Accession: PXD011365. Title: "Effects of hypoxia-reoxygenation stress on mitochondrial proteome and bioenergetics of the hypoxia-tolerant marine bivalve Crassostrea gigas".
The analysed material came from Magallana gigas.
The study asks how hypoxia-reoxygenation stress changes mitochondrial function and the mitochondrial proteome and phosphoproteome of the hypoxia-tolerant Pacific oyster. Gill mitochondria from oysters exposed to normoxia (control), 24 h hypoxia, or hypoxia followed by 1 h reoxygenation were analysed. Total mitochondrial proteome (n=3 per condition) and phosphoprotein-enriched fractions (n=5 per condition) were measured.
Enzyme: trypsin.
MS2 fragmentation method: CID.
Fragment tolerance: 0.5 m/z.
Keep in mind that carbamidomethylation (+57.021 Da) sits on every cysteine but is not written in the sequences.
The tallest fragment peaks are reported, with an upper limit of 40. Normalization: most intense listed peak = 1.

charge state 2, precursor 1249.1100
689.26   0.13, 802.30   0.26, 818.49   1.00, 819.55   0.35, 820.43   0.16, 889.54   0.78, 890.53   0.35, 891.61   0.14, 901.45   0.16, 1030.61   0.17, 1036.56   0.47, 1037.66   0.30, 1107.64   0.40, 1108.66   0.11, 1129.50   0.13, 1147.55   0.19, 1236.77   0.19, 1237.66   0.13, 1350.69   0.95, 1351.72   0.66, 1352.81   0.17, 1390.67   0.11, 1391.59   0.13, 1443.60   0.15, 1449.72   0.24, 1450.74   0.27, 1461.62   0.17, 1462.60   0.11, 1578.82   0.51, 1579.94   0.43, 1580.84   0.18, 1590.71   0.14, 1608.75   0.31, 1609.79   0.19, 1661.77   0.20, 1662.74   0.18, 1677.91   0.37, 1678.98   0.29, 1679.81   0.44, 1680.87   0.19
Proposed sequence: SIEDM[Oxidation]DIVEVNEAFAPQYLAVK
Match probability: 0.90
Chemical formula: C111H173N25O38S | Calculated monoisotopic mass: 2496.2094 Da | Precursor mass error: -1.6 ppm | Backbone bonds with an ion: 9 of 21 | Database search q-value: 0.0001 | Precursor neutral mass: 2496.205 Da | Order not shown by the fragments: S1-I7, P16-K22
Identified fragments: 818.49 y7; 889.54 y8; 1036.56 y9; 1107.64 y10; 1236.77 y11; 1350.69 y12; 1449.72 y13; 1578.82 y14; 1677.91 y15; 1147.55 b10; 1390.67 b12; 1461.62 b13; 1608.75 b14; 1679.81 b15; 689.26 b6-18; 802.30 b7-18; 901.45 b8-18; 1030.61 b9-18; 1129.50 b10-18; 1443.60 b13-18; 1590.71 b14-18; 1661.77 b15-18; 819.55 y7 13C; 890.53 y8 13C; 1037.66 y9 13C; 1108.66 y10 13C; 1237.66 y11 13C; 1351.72 y12 13C; 1450.74 y13 13C; 1462.60 b13 13C; 1579.94 y14 13C; 1609.79 b14 13C; 1678.98 y15 13C; 1680.87 b15 13C